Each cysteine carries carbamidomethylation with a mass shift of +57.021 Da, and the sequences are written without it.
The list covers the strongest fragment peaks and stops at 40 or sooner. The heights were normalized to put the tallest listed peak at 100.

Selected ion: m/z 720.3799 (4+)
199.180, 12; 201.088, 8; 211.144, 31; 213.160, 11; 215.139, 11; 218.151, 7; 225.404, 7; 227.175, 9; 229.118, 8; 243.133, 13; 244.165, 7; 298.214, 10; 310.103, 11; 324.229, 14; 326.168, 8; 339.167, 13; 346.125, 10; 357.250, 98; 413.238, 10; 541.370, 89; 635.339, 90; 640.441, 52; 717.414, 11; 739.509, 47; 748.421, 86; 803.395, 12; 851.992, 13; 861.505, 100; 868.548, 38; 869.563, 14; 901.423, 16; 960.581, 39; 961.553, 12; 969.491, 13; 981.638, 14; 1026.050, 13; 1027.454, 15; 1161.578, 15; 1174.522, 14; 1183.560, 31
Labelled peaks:
357.250	y3
635.339	y5
748.421	y6
861.505	y7
960.581	y8
298.214	b3
413.238	b4
901.423	b16-H2O++
199.180	internal LL-CO
211.144	internal PI
213.160	internal VL
215.139	internal IE-CO
227.175	internal LL
229.118	internal LD
243.133	internal IE
326.168	internal DPI
346.125	internal EES
Possible sequences: {"ALLDSQFSYQHAIEESVVLIYDPIK": "very likely"}
Modified residues: none
Chemical formula: C133H204N30O41
Precursor error: +3.6 ppm
Backbone bonds with an ion: 7 of 24
Source protein: Eukaryotic translation initiation factor 3 subunit H (EIF3H, O15372)
Position in protein: 132-156
Observed mass: 2877.490 Da
Residues the ladder does not order: A1-L3, S5-V17, Y21-D22, P23-K25

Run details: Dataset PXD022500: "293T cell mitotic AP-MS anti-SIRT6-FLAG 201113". Sample species: Homo sapiens. Sample conditions: strain: HEK293T; material: cells; treatment: paclitaxel (mitotic arrest); time: mitosis; medium: DMEM with 10% fetal bovine serum; extract: anti-FLAG immunoprecipitation, in-gel digest. Protein cleavage by trypsin. Spectra were acquired by HCD fragmentation; the instrument was Q Exactive HF.